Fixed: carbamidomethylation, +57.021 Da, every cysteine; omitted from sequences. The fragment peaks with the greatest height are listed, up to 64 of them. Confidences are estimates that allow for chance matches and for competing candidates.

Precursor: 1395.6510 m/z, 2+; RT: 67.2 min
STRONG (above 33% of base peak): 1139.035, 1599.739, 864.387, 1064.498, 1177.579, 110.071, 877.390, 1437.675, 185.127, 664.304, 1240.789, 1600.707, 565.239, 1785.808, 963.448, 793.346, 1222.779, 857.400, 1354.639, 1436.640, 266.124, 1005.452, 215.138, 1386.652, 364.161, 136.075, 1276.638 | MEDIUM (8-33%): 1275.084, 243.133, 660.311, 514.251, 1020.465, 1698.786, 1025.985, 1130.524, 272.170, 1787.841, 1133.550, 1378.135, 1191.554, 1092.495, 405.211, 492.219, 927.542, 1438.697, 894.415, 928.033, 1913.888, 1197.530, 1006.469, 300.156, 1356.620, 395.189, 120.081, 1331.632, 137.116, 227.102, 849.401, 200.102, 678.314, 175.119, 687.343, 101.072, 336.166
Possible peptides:
#1 LEGVDPEHQSVYCVLTVAEVCGYR(+10.01) (0.90)
PTMs: a heavy SILAC label on R24; Error: -5.5 ppm; Intensity explained: 68%; Bond coverage: 19 of 23; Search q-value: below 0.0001; Neutral mass: 2789.287 Da
Interpreted peaks:
ion	m/z
y19++	1139.035
y13	1599.739
y7	864.387
y9	1064.498
y10	1177.579
immonium H	110.071
b8	877.390
y1	185.127
y5	664.304
y4	565.239
y15	1785.808
y8	963.448
y6	793.346
b12	1354.639
internal-HQ	266.124
b9	1005.452
a2	215.138
prec-H2O++	1386.652
internal-PEH	364.161
immonium Y	136.075
y11	1276.638
b2	243.133
b5	514.251
y14	1698.786
y17++	1025.985
y19-NH3++	1130.524
b11	1191.554
b10	1092.495
y3	405.211
internal-PEHQ	492.219
y16	1913.888
b3	300.156
internal-PE	227.102
a8	849.401
internal-PEHQSV	678.314
immonium Q	101.072

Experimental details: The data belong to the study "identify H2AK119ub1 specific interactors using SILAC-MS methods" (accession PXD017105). The sample was obtained from Homo sapiens. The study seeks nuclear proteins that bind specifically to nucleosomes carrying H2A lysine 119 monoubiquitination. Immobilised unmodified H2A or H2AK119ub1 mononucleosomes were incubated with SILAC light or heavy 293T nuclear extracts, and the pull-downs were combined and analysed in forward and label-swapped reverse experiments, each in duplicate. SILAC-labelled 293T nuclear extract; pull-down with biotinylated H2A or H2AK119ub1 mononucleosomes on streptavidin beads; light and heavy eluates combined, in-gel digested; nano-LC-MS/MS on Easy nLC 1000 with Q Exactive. Sample conditions: strain: HEK293T; material: nuclear extract pull-down; extract: mononucleosome pull-down, in-gel digest; bait: H2AK119ub1 mononucleosome and unmodified H2A mononucleosome mixed. Protease used: trypsin. Instrument: Q Exactive (fragmentation by HCD).